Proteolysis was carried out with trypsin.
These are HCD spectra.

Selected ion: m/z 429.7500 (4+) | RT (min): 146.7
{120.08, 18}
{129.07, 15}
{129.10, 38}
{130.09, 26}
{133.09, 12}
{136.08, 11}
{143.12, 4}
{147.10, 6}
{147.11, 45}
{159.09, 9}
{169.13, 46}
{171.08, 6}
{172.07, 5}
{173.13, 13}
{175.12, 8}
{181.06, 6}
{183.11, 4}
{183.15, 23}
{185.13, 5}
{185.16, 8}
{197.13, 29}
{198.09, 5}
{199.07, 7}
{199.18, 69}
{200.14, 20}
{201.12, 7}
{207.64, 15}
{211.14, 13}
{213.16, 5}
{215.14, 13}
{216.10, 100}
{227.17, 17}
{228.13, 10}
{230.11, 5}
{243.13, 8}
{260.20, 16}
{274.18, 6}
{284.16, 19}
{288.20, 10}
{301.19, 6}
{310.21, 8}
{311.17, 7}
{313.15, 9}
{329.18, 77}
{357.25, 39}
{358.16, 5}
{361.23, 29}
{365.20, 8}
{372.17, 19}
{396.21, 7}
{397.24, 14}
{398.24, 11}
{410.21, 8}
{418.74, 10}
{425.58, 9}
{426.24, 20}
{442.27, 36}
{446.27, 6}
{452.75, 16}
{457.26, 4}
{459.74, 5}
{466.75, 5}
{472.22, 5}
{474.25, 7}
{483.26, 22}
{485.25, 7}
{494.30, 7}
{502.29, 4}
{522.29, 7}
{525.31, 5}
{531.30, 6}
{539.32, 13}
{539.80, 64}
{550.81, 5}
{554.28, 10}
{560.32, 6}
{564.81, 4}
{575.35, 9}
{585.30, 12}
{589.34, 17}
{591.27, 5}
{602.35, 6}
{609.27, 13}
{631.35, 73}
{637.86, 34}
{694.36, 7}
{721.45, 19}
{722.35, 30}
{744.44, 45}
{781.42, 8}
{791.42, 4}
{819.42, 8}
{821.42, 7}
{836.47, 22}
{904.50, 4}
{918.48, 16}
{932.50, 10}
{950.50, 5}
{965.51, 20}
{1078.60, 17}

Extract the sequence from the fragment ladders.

A neutral mass of 1714.971 Da follows from the precursor at m/z 429.7500 with charge 4+.

y series read C-terminus first; origin at water plus a proton (19.018):
y1 147.11: +128.09 = K
y2 260.20: +113.09 = L/I
y3 357.25: +97.05 = P
y? 721.45: +364.20 = a stretch that the mass alone does not identify
y? 836.47: +115.02 = D
y? 965.51: +129.04 = E
y? 1078.60: +113.09 = L/I
Gap between the last y ion and the whole peptide (MH+): 637.38 = a stretch that the mass alone does not identify

b-ion ladder, read starting at the N-terminus, from a single proton (1.007):
b2 216.10: +215.09 = a gap (could be N + T, or Q + S, in either order)
b3 329.18: +113.08 = L/I
b4 442.27: +113.09 = L/I
b5 539.32: +97.05 = P

Joining the ladders at b 539.32 and y 1078.60: 99.07 = V

From these steps alone: [215.09 Da]LLPVLED[364.20 Da]PLK. Mass does not tell L from I, so L stands for either.

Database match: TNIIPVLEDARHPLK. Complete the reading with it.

Gap 215.09 -> TN (215.091)
Gap 364.20 -> ARH (364.197)
Peptide mass: 1714.973 Da (calculated).

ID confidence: 0.99
Explained peaks: y(1)-H2O at 129.10; y(1)-NH3 at 130.09; y(1) at 147.11; internal PV-CO at 169.13; internal IP-CO at 183.15; internal VL-CO at 185.16; internal PV at 197.13; b(2)-H2O at 198.09; b(2)-NH3 at 199.07; internal II-CO at 199.18; internal NI-CO at 200.14; internal IP at 211.14; internal VL at 213.16; internal LE-CO at 215.14; b(2) at 216.10; internal II at 227.17; internal NI at 228.13; internal LE at 243.13; y(2) at 260.20; a(3) at 301.19; internal IPV at 310.21; b(3)-H2O at 311.17; b(3) at 329.18; y(3) at 357.25; internal LED at 358.16; y(6) 2+ at 361.23; internal ARH at 365.20; y(7) 2+ at 418.74; y(11) 3+ at 425.58; b(4) at 442.27; internal EDAR at 472.22; y(8)-H2O 2+ at 474.25; y(8) 2+ at 483.26; b(5)-NH3 at 522.29; b(5) at 539.32; y(9) 2+ at 539.80; y(10) 2+ at 589.34; y(11) 2+ at 637.86; y(6) at 721.45; y(7) at 836.47; y(8) at 965.51; y(9) at 1078.60